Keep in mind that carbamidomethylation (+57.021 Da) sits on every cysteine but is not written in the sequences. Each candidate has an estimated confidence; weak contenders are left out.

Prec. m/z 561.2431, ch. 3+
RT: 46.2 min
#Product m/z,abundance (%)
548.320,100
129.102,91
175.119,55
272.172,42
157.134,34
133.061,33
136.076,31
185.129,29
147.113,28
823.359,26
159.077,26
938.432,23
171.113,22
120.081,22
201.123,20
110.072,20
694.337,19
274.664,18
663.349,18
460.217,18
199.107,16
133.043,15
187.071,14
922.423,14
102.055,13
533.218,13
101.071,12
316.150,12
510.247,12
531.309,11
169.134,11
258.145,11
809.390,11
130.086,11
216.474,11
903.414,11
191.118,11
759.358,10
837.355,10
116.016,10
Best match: DAKEDDCGQDPYIR (90%)
Mods: only the fixed ones
Elemental formula: C68H104N20O28S
Precursor error: +1.5 ppm
Matched intensity: 33%
Bonds covered: 4 of 13
Measured neutral mass: 1680.707 Da
Assigned peaks: y1 (175.119); y4 (548.320); y4(2+) (274.664); y5 (663.349); b2 (187.071); a2 (159.077); Imm-Q (101.071); Imm-E (102.055); Imm-C(cam) (133.043); Imm-Y (136.076)

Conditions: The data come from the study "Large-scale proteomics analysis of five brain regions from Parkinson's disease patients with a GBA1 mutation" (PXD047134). Source organism: Homo sapiens. Tissue lysed in 5% SDS, S-Trap digestion with trypsin, nanoUPLC C18 (T3 HSS) 150 min gradient, Q Exactive HFX, data-dependent acquisition Top20. Proteins were proteolysed with trypsin. Fragmentation: HCD.